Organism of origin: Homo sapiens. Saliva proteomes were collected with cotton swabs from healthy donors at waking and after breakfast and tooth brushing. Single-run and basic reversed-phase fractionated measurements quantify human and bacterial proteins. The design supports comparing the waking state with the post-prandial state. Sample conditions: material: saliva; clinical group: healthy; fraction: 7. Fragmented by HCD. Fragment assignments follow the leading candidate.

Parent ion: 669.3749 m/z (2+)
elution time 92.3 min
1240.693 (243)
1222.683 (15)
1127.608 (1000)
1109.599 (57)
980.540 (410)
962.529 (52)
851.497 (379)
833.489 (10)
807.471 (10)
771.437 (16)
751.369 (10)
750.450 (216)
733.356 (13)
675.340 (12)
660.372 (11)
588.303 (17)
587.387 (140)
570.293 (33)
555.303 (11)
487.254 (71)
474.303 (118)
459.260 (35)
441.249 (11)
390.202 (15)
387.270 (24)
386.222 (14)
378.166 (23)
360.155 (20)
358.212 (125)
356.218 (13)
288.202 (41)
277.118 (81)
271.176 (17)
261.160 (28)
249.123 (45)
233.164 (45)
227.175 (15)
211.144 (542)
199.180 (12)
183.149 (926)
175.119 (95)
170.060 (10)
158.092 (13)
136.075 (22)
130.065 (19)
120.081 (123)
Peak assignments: 175.119 y1, 288.202 y2, 387.270 y3, 474.303 y4, 587.387 y5, 750.450 y6, 851.497 y7, 980.540 y8, 1127.608 y9, 1240.693 y10, 211.144 b2, 358.212 b3, 487.254 b4, 588.303 b5, 751.369 b6, 158.092 y1-NH3, 271.176 y2-NH3, 833.489 y7-H2O, 962.529 y8-H2O, 1109.599 y9-H2O, 555.303 y9-H2O++, 1222.683 y10-H2O, 570.293 b5-H2O, 733.356 b6-H2O, 183.149 a2, 459.260 a4, 660.372 parent-H2O++, 233.164 LF-CO internal, 249.123 FE-CO internal, 261.160 LF internal, 277.118 FE internal, 360.155 FET-H2O internal, 378.166 FET internal, 390.202 LFE internal, 120.081 F immonium, 136.075 Y immonium
Peptide matches:
* PLFETYLSVLR: 0.99
Modified residues: none
Elemental formula: C64H100N14O17
Calculated monoisotopic mass: 1336.7391 Da
Mass error: -2.9 ppm
Matched intensity: 97%
Backbone bonds with an ion: 10 of 10
From protein: Keratin, type II cytoskeletal 4 (KRT4, P19013)
Neutral mass: 1336.735 Da
Stretches of unproven order: none